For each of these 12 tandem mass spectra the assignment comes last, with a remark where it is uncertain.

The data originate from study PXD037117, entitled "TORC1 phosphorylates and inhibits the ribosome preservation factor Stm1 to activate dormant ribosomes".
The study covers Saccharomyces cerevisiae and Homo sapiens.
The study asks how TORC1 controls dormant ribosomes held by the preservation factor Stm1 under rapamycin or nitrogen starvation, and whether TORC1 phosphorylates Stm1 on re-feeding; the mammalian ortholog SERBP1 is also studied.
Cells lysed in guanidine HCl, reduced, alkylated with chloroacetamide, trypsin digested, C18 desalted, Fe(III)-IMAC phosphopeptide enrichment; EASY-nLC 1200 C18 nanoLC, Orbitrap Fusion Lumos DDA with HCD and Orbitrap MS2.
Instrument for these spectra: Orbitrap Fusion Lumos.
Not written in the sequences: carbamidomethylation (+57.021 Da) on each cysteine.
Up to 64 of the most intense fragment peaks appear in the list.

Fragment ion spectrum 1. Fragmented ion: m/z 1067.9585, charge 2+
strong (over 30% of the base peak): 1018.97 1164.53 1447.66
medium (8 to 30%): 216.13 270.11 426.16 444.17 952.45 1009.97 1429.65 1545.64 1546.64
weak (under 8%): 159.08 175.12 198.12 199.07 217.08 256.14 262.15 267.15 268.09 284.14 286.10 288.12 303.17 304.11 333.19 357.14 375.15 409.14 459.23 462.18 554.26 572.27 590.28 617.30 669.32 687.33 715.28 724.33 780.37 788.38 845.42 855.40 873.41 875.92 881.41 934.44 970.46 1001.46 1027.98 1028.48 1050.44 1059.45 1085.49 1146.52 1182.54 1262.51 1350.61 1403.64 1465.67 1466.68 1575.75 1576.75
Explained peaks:
y1 +R: 175.12
y2 +S: 262.15
y3 +A: 333.19
y7: 715.28
y12: 1262.51
y14 +PW: 1545.64
b2 +AS: 159.08
b3 +E: 288.12
b4 +S: 375.15
b5 +S: 462.18
b6 +K: 590.28
b7 +P: 687.33
b8 +W: 873.41
b9 +P: 970.46
b10 +D: 1085.49
y5-H3PO4: 459.23
y7-H3PO4: 617.30
y8-H3PO4: 780.37
y9-H3PO4: 881.41
y12-H3PO4: 1164.53
y13-H3PO4: 1350.61
y14-H3PO4: 1447.66
y14-H3PO4++: 724.33
y15-H3PO4: 1575.75
y15-H3PO4++: 788.38
b3-H2O: 270.11
b4-H2O: 357.14
b5-H2O: 444.17
b6-H2O: 572.27
b7-H2O: 669.32
b8-H2O: 855.40
b9-H2O: 952.45
a8: 845.42
precursor-H3PO4++: 1018.97
precursor-NH3++: 1059.45
int. SK-H2O: 198.12
int. SE-H2O: 199.07
int. SK: 216.13
int. SE: 217.08
int. PW-CO: 256.14
int. PW: 284.14
int. SES-H2O: 286.10
int. SSK: 303.17
int. SES: 304.11
y14 isotope: 1546.64
y15-H3PO4 isotope: 1576.75
Peptide call: ASESSKPWPDATYGTGS(+79.97)ASR
Estimated probability: 85%
Runners-up: ASESSKPWPDATYGT(+79.97)GSASR, 10%
Localization is not certain.
Mass error: +0.9 ppm

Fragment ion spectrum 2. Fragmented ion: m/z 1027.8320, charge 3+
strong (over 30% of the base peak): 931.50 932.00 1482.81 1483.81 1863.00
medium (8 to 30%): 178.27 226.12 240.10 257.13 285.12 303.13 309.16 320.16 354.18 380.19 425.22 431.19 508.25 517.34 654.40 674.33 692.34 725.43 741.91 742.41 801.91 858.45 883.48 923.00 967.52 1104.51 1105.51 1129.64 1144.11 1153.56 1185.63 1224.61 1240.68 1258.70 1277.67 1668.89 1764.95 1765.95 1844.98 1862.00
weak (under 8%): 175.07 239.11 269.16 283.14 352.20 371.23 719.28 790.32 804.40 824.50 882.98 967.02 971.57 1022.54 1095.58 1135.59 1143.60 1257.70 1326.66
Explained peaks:
y4: 517.34
y5 +H: 654.40
y6 +A: 725.43
y7 +V: 824.50
y8 +F: 971.57
y10 +GT: 1129.64
y11 +Q: 1257.70
y13 +PQ: 1482.81
y13++: 741.91
y16 +PGQ: 1764.95
y16++: 882.98
y17 +P: 1862.00
y17++: 931.50
y18++ +A: 967.02
y21++ +PQQ: 1143.60
b2 +SS: 175.07
b3 +Q: 303.13
b4 +Q: 431.19
y3-H2O: 371.23
y11-NH3: 1240.68
y17-NH3: 1844.98
y19-NH3++: 1022.54
b3-H2O: 285.12
int. PGQ: 283.14
int. QQP: 354.18
int. PPGQ: 380.19
int. PQQA: 425.22
int. PGQPQ: 508.25
int. PST(+79.97)PQQ: 719.28
y13++ isotope: 742.41
y16++ isotope: 883.48
y17++ isotope: 932.00
y18++ isotope: 967.52
y11 isotope: 1258.70
y13 isotope: 1483.81
y16 isotope: 1765.95
y17 isotope: 1863.00
Peptide call: SSQQPST(+79.97)PQQAPPGQPQQGTFVAHKEIK
Estimated probability: 60%
Runners-up: SSQQPS(+79.97)TPQQAPPGQPQQGTFVAHKEIK, 35%
Localization is not certain.

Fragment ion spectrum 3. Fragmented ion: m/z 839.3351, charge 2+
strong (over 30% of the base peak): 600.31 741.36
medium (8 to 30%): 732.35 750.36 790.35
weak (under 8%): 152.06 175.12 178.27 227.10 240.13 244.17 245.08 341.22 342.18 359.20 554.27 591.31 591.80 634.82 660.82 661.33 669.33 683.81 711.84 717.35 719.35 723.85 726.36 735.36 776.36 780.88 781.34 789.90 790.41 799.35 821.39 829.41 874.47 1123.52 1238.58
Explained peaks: no ion series assigned
Peptide call: none found

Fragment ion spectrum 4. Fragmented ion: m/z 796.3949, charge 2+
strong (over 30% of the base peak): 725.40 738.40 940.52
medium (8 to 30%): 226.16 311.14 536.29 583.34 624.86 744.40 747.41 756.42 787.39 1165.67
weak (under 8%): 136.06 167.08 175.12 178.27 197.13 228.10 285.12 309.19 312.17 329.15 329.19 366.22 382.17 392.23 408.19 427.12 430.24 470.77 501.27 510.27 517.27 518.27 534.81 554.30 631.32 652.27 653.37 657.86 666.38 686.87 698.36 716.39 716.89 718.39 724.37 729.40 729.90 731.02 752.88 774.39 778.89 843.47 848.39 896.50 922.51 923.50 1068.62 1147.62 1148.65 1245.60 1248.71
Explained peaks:
y1 +R: 175.12
y3 +PG: 329.19
y4 +T: 430.24
y5 +S: 517.27
y6 +N: 631.32
y7 +I: 744.40
y8 +V: 843.47
y9 +P: 940.52
y9++: 470.77
y10 +K: 1068.62
y10++: 534.81
y11 +P: 1165.67
y11++: 583.34
y13++ +TT(+79.97): 724.37
y14++ +G: 752.88
b4: 427.12
b6 +PK: 652.27
b8 +PV: 848.39
y3-NH3: 312.17
y9-H2O: 922.51
y9-NH3: 923.50
y11-NH3: 1148.65
y12-H3PO4: 1248.71
y12-H3PO4++: 624.86
b3-H2O: 228.10
b4-H3PO4: 329.15
b6-H3PO4: 554.30
b12-H2O: 1245.60
precursor-H3PO4++: 747.41
precursor-H2O++: 787.39
int. PV: 197.13
int. PK: 226.16
Peptide call: SGTT(+79.97)PKPVINSTPGR
Estimated probability: 98%
Runners-up: none in contention
Mass error: -0.9 ppm

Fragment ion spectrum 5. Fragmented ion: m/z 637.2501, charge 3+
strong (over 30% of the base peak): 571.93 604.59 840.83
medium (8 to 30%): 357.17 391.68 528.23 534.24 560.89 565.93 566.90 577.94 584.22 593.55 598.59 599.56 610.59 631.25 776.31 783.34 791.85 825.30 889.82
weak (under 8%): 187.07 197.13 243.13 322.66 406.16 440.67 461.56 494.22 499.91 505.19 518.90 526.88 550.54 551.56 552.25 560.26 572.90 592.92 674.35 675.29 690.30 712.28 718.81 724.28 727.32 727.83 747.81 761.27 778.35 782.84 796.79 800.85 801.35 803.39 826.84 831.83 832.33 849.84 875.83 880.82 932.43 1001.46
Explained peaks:
y6: 674.35
y7 +E: 803.39
y8 +E: 932.43
y12+++: 526.88
b5++: 322.66
b6++ +S(+79.97): 406.16
b11++: 761.27
b12++ +A: 796.79
b13++ +G: 825.30
b14++ +E: 889.82
y2-H2O: 243.13
y9-H3PO4: 1001.46
b6-H3PO4++: 357.17
b7-H3PO4++: 440.67
b8-H3PO4++: 505.19
b11-H3PO4++: 712.28
b12-H3PO4++: 747.81
b13-H3PO4++: 776.31
b14-H3PO4++: 840.83
b14-H2O++: 880.82
precursor-H3PO4+++: 604.59
precursor-H2O+++: 631.25
Peptide call: SEDRRS(+79.97)S(+79.97)EEREAGEI
Estimated probability: 65%
Runners-up: S(+79.97)EDRRSS(+79.97)EEREAGEI, 30%; S(+79.97)EDRRS(+79.97)SEEREAGEI, 5%
Localization is not certain.

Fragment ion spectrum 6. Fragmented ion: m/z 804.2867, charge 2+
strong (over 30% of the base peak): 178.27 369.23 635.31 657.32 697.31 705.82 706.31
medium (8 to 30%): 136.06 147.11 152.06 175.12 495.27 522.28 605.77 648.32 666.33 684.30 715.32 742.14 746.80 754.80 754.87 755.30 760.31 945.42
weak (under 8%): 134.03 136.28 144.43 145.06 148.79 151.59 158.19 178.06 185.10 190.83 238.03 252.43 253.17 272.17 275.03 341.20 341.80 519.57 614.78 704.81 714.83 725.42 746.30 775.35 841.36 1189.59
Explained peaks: no ion series assigned
Peptide call: unknown

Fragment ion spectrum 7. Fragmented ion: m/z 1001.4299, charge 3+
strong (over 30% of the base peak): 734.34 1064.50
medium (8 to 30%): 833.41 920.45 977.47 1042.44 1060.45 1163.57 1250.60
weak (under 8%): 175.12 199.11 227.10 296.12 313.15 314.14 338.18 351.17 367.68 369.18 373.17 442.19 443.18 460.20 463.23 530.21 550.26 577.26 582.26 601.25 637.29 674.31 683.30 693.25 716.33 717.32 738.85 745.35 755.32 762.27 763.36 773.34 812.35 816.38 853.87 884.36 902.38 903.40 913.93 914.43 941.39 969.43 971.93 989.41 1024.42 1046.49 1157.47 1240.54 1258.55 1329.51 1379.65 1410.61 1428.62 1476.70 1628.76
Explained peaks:
y1 +R: 175.12
y5: 463.23
y6 +S: 550.26
y7 +S: 637.29
y8 +P: 734.34
y8++: 367.68
y9 +V: 833.41
y10 +S: 920.45
y11 +G: 977.47
y12 +S: 1064.50
y13 +V: 1163.57
y14 +S: 1250.60
y15 +E: 1379.65
y16 +P: 1476.70
y16++: 738.85
y20++: 971.93
b3 +EDK: 373.17
b4 +S: 460.20
b8: 902.38
b9 +S: 989.41
b10 +A: 1060.45
b12 +PT: 1258.55
y8-H2O: 716.33
y8-NH3: 717.32
y12-H2O: 1046.49
b4-H2O: 442.19
b4-NH3: 443.18
b6-NH3++: 314.14
b7-H2O: 755.32
b8-H2O: 884.36
b10-H2O: 1042.44
b12-H2O: 1240.54
b14-H3PO4: 1428.62
int. PT: 199.11
int. PE: 227.10
int. PSEES: 530.21
int. PSEESA: 601.25
int. PTTS(+79.97)PE: 693.25
Peptide call: EDKSPSEESAPTTS(+79.97)PESVSGSVPSSGSSGR
Estimated probability: 85%
Runners-up: EDKSPSEESAPTT(+79.97)SPESVSGSVPSSGSSGR, 10%
Localization is not certain.
Mass error: +0.2 ppm

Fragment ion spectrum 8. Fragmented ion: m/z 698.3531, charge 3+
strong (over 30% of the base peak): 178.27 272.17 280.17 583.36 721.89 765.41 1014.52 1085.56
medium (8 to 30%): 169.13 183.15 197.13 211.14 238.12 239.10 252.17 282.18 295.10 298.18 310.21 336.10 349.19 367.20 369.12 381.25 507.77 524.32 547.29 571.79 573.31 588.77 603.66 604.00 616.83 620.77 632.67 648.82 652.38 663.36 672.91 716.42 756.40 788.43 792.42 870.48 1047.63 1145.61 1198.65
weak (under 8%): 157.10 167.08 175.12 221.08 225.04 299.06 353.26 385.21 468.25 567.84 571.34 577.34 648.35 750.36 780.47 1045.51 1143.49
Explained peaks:
y1 +R: 175.12
y2 +P: 272.17
y5 +PTI: 583.36
y6 +S(+79.97): 750.36
y10: 1145.61
y10++: 573.31
y11++ +S: 616.83
y13++ +PL: 721.89
y14++ +S: 765.41
y16++ +PL: 870.48
b10: 1045.51
y6-H3PO4: 652.38
y7-H3PO4: 780.47
y10-H3PO4: 1047.63
y10-H3PO4++: 524.32
y11-H3PO4++: 567.84
y13-H3PO4++: 672.91
y14-H3PO4++: 716.42
y14-H2O++: 756.40
b3-H2O: 336.10
int. PLS-H2O: 280.17
int. PLS: 298.18
int. SPLS: 385.21
Peptide call: VSS(+79.97)PLSPLSPGIKS(+79.97)PTIPR
Estimated probability: 80%
Runners-up: VS(+79.97)SPLSPLSPGIKS(+79.97)PTIPR, 20%
Localization is not certain.

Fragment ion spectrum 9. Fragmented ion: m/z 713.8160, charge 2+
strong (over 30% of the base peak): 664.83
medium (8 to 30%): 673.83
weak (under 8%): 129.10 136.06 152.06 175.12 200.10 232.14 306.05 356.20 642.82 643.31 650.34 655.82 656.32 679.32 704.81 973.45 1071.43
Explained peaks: no ion series assigned
Peptide call: unassigned

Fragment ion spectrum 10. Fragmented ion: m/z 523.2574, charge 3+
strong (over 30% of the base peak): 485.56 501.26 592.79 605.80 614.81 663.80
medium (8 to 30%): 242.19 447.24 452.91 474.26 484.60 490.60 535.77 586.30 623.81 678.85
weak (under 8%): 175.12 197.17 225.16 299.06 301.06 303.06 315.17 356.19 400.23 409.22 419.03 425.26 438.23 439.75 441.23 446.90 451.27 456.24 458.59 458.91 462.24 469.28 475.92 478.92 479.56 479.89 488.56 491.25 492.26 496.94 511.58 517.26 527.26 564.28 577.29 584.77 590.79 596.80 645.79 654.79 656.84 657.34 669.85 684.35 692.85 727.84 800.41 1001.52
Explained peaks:
y1 +R: 175.12
y3 +PQ: 400.23
y7++: 409.22
y9 +PS: 1001.52
y9++: 501.26
y12++ +GTS(+79.97): 663.80
y13++ +K: 727.84
y13+++: 485.56
b2 +LK: 242.19
y7-NH3: 800.41
y9-H2O++: 492.26
y11-H3PO4++: 586.30
y12-H3PO4++: 614.81
y12-H2O++: 654.79
y13-H3PO4++: 678.85
b2-NH3: 225.16
b5-H3PO4: 469.28
precursor-H3PO4+++: 490.60
precursor-H2O+++: 517.26
Peptide call: LKGTS(+79.97)PSSSSRPQR
Estimated probability: 98%
Runners-up: none in contention
Mass error: -0.7 ppm

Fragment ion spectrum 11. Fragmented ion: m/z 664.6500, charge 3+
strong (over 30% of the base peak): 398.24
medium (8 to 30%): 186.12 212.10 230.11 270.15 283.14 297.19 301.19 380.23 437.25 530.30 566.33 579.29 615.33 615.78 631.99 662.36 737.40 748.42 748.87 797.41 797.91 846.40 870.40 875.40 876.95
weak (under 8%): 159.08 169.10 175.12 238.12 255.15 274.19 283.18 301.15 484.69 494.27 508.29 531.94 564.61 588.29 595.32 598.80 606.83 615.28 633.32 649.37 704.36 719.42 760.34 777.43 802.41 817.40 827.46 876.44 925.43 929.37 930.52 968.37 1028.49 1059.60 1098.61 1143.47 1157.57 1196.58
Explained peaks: no ion series assigned
Peptide call: unassigned

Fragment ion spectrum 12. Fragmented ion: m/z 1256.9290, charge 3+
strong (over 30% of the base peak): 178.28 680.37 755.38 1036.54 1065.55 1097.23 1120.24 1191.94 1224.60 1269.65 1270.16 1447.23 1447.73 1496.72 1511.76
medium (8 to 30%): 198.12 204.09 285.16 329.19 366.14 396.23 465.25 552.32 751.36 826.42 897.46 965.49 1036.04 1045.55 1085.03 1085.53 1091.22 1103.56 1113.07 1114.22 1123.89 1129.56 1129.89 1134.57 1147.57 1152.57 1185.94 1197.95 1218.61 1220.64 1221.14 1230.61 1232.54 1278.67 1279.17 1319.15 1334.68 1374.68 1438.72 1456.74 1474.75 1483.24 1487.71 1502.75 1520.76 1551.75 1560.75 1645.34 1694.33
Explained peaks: no ion series assigned
Peptide call: no peptide assigned